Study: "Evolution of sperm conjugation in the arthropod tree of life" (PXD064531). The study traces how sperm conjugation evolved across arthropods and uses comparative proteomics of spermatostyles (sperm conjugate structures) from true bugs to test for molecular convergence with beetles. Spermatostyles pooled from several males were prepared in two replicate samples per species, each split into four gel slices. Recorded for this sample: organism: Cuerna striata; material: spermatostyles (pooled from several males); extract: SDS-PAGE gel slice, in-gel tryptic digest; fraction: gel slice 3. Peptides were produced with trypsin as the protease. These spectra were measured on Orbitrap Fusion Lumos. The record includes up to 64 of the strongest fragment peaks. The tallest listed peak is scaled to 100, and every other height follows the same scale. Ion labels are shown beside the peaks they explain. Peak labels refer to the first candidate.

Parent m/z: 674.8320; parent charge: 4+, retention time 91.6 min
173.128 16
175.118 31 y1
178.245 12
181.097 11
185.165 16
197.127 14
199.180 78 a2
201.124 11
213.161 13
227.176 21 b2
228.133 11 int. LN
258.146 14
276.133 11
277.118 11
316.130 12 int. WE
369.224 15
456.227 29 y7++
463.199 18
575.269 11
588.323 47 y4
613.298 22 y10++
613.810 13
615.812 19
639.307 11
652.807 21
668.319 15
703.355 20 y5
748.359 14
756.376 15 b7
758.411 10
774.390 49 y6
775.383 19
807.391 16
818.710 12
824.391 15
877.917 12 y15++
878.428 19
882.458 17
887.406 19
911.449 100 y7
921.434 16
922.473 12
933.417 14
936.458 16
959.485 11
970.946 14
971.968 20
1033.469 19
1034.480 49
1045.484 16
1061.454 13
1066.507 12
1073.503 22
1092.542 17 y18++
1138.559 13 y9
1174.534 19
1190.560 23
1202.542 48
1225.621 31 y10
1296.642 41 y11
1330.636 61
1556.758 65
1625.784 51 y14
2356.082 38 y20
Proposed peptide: LLNN[Deamidated]GDKWESEIASNIHADHLYR
Assignment confidence: likely, 70%
Other possibilities: LLN[Deamidated]NGDKWESEIASNIHADHLYR - unlikely, 15%; something unlisted - unlikely, 15%
Too few site-determining ions to place the modification firmly.
Observed mass: 2695.299 Da